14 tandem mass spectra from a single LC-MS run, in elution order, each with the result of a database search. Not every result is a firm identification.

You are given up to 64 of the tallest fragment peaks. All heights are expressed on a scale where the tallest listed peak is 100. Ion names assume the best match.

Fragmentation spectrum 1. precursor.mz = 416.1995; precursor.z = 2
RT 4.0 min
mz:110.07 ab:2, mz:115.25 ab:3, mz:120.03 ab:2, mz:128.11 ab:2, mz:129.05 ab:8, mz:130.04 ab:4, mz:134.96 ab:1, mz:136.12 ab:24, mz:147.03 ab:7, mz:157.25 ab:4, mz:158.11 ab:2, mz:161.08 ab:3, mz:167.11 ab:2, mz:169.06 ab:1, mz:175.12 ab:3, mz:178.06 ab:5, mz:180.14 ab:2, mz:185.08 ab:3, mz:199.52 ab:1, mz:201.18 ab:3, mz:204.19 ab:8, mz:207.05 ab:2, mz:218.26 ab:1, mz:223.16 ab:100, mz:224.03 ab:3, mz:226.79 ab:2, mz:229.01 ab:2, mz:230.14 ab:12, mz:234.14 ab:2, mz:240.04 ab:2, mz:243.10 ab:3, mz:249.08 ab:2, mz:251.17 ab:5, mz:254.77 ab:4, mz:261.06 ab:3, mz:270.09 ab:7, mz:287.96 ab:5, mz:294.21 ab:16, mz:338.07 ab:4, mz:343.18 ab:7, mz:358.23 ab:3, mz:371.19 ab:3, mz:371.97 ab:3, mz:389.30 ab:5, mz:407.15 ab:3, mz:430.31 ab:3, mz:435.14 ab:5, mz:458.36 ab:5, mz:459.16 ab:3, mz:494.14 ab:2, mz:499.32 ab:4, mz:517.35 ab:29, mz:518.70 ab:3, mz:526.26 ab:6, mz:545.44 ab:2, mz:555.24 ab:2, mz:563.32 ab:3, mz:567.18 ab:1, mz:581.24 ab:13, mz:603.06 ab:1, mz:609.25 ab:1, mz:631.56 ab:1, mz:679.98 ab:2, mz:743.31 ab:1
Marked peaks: 147.03 [y1 +K], 294.21 [y2 +M(+15.99)], 581.24 [y5 +SSL], 251.17 [b2 +SY], 338.07 [b3 +S], 129.05 [y1-H2O], 563.32 [y5-H2O], 223.16 [a2], 136.12 [Y immonium]
Putative IDs:
1. SYSSLM(+15.99)K (99%)

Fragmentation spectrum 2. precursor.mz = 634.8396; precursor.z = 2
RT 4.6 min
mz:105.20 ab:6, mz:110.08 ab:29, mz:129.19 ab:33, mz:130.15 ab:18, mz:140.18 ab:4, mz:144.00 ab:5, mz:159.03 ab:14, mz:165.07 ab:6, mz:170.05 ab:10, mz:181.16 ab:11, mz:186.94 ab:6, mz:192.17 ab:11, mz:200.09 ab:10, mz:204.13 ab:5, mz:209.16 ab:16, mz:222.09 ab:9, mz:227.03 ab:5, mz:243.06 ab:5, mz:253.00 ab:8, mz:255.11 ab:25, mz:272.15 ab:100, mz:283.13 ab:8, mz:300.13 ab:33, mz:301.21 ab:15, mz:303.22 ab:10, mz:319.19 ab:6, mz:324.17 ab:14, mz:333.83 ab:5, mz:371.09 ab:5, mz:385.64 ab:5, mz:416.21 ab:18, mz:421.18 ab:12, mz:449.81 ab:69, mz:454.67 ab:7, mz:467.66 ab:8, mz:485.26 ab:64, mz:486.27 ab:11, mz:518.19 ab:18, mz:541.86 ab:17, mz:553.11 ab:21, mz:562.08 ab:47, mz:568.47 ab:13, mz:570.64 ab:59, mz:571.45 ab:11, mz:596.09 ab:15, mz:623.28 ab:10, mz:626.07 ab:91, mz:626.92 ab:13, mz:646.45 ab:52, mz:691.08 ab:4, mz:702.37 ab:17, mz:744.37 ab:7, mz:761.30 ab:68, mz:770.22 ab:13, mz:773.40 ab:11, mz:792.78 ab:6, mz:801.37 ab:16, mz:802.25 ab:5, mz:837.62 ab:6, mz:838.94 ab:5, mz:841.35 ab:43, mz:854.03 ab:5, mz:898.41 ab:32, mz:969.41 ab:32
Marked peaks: 303.22 [y2 +RK], 416.21 [y3 +I], 646.45 [y5 +TE], 324.17 [y5^2], 761.30 [y6 +D], 898.41 [y7 +H], 449.81 [y7^2], 969.41 [y8 +A], 485.26 [y8^2], 541.86 [y9^2 +I], 300.13 [b2 +WI], 371.09 [b3 +A], 623.28 [b5 +HD], 744.37 [y6-NH3], 272.15 [a2], 626.07 [precursor-H2O^2], 110.08 [H immonium]
Putative IDs:
1. WIAHDTEIRK (99%)

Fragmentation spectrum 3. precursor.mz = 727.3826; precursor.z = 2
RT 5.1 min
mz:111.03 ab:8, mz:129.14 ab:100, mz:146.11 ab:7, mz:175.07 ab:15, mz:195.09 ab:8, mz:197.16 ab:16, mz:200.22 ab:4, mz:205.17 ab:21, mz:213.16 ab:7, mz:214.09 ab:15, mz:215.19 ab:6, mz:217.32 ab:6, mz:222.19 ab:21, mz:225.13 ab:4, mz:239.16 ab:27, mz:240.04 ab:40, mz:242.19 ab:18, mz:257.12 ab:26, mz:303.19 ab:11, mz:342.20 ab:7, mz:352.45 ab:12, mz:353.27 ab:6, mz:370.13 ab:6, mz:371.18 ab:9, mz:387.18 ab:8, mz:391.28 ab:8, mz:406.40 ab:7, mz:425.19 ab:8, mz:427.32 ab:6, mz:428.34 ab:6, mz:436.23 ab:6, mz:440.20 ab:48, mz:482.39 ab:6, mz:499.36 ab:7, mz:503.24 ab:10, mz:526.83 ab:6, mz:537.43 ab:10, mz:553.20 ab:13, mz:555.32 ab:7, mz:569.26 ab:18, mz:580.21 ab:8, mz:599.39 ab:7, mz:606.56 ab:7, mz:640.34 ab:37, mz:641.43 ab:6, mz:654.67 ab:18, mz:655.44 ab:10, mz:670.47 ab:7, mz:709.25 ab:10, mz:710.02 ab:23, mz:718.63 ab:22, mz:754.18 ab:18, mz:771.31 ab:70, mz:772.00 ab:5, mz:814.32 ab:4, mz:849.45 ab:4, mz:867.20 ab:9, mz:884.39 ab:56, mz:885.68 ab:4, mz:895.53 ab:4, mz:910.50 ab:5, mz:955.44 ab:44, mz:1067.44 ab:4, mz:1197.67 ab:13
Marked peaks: 175.07 [y1 +R], 303.19 [y2 +Q], 440.20 [y3 +H], 569.26 [y4 +E], 640.34 [y5 +A], 771.31 [y6 +M], 884.39 [y7 +L], 955.44 [y8 +A], 1197.67 [y10 +LE], 599.39 [y10^2], 257.12 [b2 +KQ], 370.13 [b3 +L], 499.36 [b4 +E], 814.32 [b7 +ALM], 1067.44 [y9-NH3], 239.16 [b2-H2O], 240.04 [b2-NH3], 553.20 [b5-NH3], 342.20 [a3], 718.63 [precursor-H2O^2], 641.43 [y5 13C]
Putative IDs:
1. KQLEALMAEHQR (99%)

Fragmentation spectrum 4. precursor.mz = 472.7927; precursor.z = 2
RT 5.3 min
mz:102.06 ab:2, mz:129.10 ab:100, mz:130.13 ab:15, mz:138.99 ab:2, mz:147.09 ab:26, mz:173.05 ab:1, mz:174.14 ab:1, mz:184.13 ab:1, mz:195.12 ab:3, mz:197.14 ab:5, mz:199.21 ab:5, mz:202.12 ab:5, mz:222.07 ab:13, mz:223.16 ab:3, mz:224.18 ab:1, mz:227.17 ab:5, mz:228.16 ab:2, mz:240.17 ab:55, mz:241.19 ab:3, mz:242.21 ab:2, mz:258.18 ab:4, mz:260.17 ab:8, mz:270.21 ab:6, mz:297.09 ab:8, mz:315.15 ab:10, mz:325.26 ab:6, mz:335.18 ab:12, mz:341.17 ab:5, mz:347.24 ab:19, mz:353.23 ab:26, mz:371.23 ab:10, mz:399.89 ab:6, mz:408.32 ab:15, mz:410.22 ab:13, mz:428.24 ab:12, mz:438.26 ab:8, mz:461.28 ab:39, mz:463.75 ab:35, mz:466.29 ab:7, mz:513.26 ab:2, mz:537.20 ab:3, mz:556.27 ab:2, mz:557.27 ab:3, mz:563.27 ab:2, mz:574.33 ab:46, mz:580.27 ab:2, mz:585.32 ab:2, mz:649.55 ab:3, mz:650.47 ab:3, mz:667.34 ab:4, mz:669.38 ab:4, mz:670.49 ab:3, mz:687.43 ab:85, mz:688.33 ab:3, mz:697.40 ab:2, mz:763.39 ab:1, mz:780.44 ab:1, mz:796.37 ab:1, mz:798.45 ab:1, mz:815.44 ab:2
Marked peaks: 147.09 [y1 +K], 260.17 [y2 +L], 347.24 [y3 +S], 461.28 [y4 +N], 574.33 [y5 +I], 687.43 [y6 +L], 815.44 [y7 +K], 408.32 [y7^2], 258.18 [b2 +EK], 371.23 [b3 +L], 129.10 [y1-H2O], 556.27 [y5-H2O], 557.27 [y5-NH3], 669.38 [y6-H2O], 335.18 [y6-H2O^2], 240.17 [b2-H2O], 353.23 [b3-H2O], 466.29 [b4-H2O], 580.27 [b5-H2O], 667.34 [b6-H2O], 780.44 [b7-H2O], 102.06 [a1], 463.75 [precursor-H2O^2], 688.33 [y6 13C]
Putative IDs:
1. EKLINSLK (99%)

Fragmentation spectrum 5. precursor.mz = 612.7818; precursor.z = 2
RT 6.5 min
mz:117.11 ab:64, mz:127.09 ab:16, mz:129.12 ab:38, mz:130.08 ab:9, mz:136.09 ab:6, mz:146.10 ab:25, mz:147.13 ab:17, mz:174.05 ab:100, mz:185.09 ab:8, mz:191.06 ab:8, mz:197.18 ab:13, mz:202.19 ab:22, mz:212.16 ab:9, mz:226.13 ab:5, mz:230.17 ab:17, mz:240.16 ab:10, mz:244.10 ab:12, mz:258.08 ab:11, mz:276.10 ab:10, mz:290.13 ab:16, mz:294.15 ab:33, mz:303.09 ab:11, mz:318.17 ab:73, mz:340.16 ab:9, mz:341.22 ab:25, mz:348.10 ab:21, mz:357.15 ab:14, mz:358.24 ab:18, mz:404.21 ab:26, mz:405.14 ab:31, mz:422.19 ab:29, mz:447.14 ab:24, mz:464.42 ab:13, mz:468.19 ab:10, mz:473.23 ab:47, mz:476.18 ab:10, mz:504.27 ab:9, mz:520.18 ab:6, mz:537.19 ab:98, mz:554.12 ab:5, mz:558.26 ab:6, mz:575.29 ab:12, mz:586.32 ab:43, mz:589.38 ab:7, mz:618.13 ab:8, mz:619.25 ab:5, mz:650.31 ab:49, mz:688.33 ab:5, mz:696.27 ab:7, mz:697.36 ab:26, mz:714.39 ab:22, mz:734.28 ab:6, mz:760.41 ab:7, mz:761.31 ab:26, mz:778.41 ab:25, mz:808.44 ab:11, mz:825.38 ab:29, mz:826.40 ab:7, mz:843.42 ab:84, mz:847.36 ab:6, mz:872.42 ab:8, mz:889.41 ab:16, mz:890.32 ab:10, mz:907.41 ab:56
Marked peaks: nothing assigned
Putative IDs: unassigned

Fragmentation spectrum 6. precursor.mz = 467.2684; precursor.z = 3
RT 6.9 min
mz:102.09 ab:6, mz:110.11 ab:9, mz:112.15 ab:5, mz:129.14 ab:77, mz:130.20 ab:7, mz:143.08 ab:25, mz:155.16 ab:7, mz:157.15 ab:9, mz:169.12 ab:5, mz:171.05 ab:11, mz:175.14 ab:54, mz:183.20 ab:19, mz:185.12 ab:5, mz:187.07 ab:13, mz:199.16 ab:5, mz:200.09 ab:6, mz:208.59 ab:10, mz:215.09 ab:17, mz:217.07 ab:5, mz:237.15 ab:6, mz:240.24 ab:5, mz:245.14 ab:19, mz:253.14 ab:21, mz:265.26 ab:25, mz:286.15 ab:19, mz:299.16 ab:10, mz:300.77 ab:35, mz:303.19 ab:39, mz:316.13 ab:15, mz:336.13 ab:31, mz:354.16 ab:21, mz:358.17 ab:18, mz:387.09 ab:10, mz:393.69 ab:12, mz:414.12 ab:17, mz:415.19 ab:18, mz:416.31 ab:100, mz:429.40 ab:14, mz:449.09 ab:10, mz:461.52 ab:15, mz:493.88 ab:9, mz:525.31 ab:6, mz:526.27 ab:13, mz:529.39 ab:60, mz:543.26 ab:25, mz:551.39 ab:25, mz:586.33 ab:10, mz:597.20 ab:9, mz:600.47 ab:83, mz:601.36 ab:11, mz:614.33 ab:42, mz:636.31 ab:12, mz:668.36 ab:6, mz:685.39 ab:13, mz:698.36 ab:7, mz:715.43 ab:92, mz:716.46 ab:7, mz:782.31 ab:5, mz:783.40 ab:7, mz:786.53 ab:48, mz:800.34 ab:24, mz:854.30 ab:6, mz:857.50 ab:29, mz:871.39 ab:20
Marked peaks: 175.14 [y1 +R], 303.19 [y2 +Q], 416.31 [y3 +I], 529.39 [y4 +I], 265.26 [y4^2], 786.53 [y7 +SAV], 393.69 [y7^2], 636.31 [y11^2], 129.14 [b2^2 +KQ], 614.33 [b5 +EEV], 871.39 [b8 +SAV], 157.15 [y1-H2O], 286.15 [y2-NH3], 240.24 [b2-NH3], 358.17 [a3], 586.33 [a5], 461.52 [precursor-H2O^3]
Putative IDs:
1. KQEEVSAVIIQR (65%)
2. KQEEVASVIIQR (20%)
3. KQEEVSVAIIQR (10%)

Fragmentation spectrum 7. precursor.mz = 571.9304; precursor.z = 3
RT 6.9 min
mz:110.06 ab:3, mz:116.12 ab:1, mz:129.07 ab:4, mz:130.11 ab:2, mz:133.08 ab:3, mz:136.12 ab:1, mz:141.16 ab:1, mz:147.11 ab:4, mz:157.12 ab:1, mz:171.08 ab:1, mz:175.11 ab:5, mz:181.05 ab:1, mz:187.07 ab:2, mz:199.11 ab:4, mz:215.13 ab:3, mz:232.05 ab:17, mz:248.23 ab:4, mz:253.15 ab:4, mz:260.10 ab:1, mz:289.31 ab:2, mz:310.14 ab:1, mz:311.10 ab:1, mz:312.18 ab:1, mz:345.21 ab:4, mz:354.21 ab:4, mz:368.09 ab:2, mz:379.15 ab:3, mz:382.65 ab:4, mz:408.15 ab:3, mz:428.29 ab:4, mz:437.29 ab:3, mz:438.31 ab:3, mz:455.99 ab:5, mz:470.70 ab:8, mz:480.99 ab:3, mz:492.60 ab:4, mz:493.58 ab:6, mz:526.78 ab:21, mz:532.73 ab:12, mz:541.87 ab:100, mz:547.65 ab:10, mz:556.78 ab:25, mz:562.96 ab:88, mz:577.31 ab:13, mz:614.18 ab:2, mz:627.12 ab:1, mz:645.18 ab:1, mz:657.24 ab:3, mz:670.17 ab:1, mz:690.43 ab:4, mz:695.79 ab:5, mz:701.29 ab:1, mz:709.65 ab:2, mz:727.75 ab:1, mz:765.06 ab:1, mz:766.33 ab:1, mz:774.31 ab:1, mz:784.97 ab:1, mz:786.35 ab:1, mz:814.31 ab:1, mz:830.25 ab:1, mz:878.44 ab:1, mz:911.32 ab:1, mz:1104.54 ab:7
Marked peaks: 147.11 [y1 +K], 248.23 [y2 +T], 379.15 [y3 +M], 577.31 [y5 +PT], 690.43 [y6 +I], 470.70 [y8^2 +HL], 129.07 [y1-H2O], 133.08 [a1], 232.05 [a2], 110.06 [H immonium]
Putative IDs:
1. C(+57.02)VDDHM(+15.99)HLIPTMTK (90%)

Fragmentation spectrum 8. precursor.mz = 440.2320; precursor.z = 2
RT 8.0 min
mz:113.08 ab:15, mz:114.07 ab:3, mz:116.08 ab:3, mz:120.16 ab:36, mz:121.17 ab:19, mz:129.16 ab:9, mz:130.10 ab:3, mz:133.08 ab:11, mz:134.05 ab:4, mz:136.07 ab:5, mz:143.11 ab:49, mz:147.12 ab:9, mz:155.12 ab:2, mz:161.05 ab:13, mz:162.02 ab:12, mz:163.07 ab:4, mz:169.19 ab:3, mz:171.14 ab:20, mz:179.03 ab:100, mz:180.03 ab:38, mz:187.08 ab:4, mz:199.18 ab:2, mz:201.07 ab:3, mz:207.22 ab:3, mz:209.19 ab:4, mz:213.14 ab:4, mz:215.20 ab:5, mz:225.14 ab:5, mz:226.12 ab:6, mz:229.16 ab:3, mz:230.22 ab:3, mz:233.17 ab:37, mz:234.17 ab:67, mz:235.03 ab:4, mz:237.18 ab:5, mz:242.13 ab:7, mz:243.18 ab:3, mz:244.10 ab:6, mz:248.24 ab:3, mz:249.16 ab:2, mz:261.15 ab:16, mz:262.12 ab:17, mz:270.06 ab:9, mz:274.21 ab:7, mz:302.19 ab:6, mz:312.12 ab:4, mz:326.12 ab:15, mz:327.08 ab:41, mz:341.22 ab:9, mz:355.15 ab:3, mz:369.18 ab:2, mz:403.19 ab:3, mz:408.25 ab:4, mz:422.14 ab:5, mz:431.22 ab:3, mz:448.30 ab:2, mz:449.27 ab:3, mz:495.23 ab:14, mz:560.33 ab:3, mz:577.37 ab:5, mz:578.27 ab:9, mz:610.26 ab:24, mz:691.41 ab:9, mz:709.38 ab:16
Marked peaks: 147.12 [y1 +K], 261.15 [y2 +N], 408.25 [y3 +F], 495.23 [y4 +S], 610.26 [y5 +D], 709.38 [y6 +V], 171.14 [b2 +GL], 270.06 [b3 +V], 129.16 [y1-H2O], 244.10 [y2-NH3], 691.41 [y6-H2O], 143.11 [a2], 242.13 [a3], 120.16 [F immonium]
Putative IDs:
1. GLVDSFNK (95%)

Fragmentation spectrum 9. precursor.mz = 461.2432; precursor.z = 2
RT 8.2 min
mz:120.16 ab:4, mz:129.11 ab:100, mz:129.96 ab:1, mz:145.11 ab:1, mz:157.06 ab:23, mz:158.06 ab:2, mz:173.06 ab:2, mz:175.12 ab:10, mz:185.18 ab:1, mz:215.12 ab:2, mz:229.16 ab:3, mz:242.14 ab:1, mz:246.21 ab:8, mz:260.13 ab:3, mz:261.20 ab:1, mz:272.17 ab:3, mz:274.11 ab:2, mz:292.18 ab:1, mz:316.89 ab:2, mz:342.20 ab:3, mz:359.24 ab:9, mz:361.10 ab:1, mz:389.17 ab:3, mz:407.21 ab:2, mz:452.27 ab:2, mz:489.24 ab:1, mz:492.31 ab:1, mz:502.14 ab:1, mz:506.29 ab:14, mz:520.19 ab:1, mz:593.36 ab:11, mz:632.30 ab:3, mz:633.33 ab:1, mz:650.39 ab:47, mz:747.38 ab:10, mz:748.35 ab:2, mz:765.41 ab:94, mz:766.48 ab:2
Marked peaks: 175.12 [y1 +R], 246.21 [y2 +A], 359.24 [y3 +L], 506.29 [y4 +F], 593.36 [y5 +S], 650.39 [y6 +G], 765.41 [y7 +D], 157.06 [b2 +GV], 272.17 [b3 +D], 747.38 [b8], 229.16 [y2-NH3], 342.20 [y3-NH3], 632.30 [y6-H2O], 129.11 [a2], 120.16 [F immonium], 766.48 [y7 13C]
Putative IDs:
1. GVDGSFLAR (90%)
2. QTVAYSPR (5%)

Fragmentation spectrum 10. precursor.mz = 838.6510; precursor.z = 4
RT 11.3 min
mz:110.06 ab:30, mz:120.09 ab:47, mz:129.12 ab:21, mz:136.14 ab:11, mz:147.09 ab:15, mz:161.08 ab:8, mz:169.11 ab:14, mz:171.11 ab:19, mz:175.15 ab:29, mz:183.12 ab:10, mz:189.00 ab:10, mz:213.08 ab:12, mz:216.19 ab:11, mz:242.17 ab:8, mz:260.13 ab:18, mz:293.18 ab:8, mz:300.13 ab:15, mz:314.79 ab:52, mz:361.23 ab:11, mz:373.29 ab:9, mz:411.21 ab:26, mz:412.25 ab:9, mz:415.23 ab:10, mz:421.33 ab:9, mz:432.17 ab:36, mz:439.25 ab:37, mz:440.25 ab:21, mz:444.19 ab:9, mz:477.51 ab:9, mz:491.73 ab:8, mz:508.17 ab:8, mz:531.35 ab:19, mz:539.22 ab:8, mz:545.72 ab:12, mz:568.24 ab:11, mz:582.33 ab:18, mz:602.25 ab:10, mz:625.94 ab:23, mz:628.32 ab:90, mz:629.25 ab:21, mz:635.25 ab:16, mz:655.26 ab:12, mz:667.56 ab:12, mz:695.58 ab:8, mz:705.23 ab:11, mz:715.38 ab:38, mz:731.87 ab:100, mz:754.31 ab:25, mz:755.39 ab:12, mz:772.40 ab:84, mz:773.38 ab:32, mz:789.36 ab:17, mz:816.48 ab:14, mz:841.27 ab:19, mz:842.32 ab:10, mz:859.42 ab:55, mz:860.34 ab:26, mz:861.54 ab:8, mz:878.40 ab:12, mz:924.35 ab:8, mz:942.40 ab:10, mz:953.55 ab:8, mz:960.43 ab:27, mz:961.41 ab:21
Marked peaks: 175.15 [y1 +R], 361.23 [y3 +AD], 432.17 [y4 +A], 531.35 [y5 +V], 628.32 [y6 +P], 314.79 [y6^2], 715.38 [y7 +S], 772.40 [y8 +G], 859.42 [y9 +S], 960.43 [y10 +T], 189.00 [b2 +ST], 439.25 [b4 +LH], 878.40 [b16^2], 415.23 [y4-NH3], 171.11 [b2-H2O], 161.08 [a2], 411.21 [a4], 508.17 [a5], 110.06 [H immonium], 120.09 [F immonium], 136.14 [Y immonium], 629.25 [y6 13C], 773.38 [y8 13C], 860.34 [y9 13C], 961.41 [y10 13C]
Putative IDs:
1. STLHPVGC(+57.02)EDDQSLSKYEFVVTSGSPVAADR (90%)

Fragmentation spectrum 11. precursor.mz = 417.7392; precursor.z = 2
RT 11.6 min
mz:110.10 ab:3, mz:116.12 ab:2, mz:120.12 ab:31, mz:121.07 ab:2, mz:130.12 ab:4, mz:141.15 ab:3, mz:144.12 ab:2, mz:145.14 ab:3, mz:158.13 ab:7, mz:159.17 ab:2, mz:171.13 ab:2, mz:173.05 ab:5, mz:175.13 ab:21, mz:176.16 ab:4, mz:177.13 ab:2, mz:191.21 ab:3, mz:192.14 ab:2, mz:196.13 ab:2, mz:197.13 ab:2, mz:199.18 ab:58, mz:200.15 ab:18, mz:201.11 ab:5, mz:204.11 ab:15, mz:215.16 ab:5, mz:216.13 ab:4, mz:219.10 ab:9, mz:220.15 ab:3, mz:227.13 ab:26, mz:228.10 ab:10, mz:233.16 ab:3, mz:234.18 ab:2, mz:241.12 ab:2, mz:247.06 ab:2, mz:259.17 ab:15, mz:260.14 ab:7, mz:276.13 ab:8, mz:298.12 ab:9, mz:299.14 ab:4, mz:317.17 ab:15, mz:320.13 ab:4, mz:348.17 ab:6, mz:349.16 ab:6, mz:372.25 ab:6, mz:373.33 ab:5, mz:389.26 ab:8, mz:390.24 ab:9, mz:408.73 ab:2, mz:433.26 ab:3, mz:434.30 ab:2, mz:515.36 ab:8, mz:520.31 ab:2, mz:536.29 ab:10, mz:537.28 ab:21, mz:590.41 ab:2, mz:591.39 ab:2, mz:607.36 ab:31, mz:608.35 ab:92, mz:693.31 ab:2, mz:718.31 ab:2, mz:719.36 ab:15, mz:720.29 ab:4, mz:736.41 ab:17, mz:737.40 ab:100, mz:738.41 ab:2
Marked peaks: nothing assigned
Putative IDs: no confident match

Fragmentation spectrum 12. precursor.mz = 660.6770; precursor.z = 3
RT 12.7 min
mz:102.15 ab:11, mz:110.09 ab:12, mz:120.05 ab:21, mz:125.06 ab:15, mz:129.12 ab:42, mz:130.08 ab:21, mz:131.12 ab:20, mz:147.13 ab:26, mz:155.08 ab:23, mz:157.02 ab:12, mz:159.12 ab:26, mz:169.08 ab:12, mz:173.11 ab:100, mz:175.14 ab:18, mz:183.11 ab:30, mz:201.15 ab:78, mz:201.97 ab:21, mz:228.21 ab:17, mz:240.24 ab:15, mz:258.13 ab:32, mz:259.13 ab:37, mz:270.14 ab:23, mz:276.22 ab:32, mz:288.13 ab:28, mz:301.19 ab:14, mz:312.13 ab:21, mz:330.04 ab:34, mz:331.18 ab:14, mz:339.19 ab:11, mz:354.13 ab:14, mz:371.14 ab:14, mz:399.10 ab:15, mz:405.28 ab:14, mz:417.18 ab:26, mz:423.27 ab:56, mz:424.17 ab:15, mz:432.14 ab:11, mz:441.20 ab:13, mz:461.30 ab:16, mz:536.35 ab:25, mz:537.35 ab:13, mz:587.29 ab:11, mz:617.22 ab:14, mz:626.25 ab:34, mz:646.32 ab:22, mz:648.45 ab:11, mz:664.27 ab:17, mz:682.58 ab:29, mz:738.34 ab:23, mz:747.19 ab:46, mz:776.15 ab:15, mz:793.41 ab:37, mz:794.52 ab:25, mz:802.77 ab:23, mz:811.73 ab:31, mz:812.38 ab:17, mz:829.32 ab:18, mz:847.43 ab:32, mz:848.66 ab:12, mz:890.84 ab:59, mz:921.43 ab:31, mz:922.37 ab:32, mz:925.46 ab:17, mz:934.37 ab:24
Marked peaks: 147.13 [y1 +K], 276.22 [y2 +E], 423.27 [y3 +F], 536.35 [y4 +L], 664.27 [y5 +Q], 793.41 [y6 +E], 921.43 [y7 +K], 461.30 [y7^2], 626.25 [y10^2 +SEI], 682.58 [y11^2 +L], 747.19 [y12^2 +E], 811.73 [y13^2 +E], 847.43 [y14^2 +A], 890.84 [y15^2 +S], 201.15 [b2 +LS], 288.13 [b3 +S], 129.12 [y1-H2O], 405.28 [y3-H2O], 183.11 [b2-H2O], 270.14 [b3-H2O], 173.11 [a2], 120.05 [F immonium], 424.17 [y3 13C]
Putative IDs:
1. LSSAEELSEIKEQLFEK (99%)

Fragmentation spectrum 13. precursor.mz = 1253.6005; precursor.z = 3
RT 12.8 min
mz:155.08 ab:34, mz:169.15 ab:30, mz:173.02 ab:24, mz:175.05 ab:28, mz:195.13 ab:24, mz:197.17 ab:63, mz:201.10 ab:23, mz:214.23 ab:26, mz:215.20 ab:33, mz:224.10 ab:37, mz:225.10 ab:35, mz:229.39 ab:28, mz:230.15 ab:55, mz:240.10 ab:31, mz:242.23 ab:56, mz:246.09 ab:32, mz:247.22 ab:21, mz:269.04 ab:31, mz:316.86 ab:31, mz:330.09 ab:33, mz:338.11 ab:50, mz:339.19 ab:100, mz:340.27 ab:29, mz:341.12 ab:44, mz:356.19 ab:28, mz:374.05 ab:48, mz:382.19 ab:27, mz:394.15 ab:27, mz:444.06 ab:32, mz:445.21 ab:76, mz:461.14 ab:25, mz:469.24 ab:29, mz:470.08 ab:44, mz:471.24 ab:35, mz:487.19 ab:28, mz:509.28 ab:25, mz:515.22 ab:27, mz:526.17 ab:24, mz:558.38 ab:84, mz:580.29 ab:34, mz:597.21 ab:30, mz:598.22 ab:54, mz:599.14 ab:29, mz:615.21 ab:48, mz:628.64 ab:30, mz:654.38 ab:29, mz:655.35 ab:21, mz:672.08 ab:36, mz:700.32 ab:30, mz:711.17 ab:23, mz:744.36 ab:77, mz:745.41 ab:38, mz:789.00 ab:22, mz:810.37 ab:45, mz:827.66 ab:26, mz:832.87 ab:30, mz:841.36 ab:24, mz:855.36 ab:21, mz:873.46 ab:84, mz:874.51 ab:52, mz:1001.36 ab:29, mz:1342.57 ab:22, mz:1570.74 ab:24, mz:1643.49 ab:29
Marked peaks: 175.05 [y1 +R], 246.09 [y2 +A], 374.05 [y3 +Q], 445.21 [y4 +A], 558.38 [y5 +L], 744.36 [y6 +W], 873.46 [y7 +E], 1001.36 [y8 +Q], 1570.74 [y14], 242.23 [b2 +QL], 356.19 [b3 +N], 487.19 [b4 +M], 615.21 [b5 +Q], 672.08 [b6 +G], 855.36 [y7-H2O], 224.10 [b2-H2O], 338.11 [b3-H2O], 469.24 [b4-H2O], 597.21 [b5-H2O], 598.22 [b5-NH3], 654.38 [b6-H2O], 745.41 [y6 13C], 874.51 [y7 13C]
Putative IDs:
1. QLNMQGTAQEKEESDVDLTATQSPGVQEWLAQAR (90%)

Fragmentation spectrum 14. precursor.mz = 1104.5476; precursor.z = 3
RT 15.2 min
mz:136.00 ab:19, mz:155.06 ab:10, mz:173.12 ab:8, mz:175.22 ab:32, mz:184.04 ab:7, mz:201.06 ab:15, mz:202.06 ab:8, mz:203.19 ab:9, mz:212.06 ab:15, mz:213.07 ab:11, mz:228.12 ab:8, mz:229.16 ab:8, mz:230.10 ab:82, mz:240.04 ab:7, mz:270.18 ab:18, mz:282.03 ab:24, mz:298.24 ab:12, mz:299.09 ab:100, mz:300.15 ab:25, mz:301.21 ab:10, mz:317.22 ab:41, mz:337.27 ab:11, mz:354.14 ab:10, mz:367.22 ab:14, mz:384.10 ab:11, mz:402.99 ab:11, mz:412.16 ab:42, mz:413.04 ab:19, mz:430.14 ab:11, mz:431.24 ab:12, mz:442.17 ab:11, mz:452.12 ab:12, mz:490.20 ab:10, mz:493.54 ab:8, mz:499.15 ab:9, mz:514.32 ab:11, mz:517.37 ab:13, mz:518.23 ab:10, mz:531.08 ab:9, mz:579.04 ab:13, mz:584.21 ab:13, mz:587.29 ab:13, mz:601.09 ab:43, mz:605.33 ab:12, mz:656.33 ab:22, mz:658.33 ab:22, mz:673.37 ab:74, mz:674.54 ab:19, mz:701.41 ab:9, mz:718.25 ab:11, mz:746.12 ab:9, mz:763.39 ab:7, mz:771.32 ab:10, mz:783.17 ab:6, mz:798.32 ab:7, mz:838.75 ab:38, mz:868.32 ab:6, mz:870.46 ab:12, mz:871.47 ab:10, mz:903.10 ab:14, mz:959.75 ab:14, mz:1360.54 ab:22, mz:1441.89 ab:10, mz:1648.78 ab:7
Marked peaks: 175.22 [y1 +R], 673.37 [y6], 337.27 [y6^2], 601.09 [y11^2], 658.33 [y12^2 +D], 838.75 [y16^2], 903.10 [y17^2 +E], 959.75 [y18^2 +I], 1360.54 [y26^2], 1441.89 [y27^2 +Y], 230.10 [b2 +ND], 317.22 [b3 +S], 430.14 [b4 +L], 763.39 [b7 +YGI], 514.32 [y4-NH3], 656.33 [y6-NH3], 870.46 [y8-NH3], 212.06 [b2-H2O], 299.09 [b3-H2O], 412.16 [b4-H2O], 136.00 [Y immonium], 674.54 [y6 13C]
Putative IDs:
1. NDSLYGISNIDTTIEGTSDDLTVVDAASLRR (99%)

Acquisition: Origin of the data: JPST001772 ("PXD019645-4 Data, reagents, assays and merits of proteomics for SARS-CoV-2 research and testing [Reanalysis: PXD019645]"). The peptides result from digestion with trypsin. The data come from Orbitrap Fusion Lumos. MS2 resolution: low (0.5 m/z tolerance).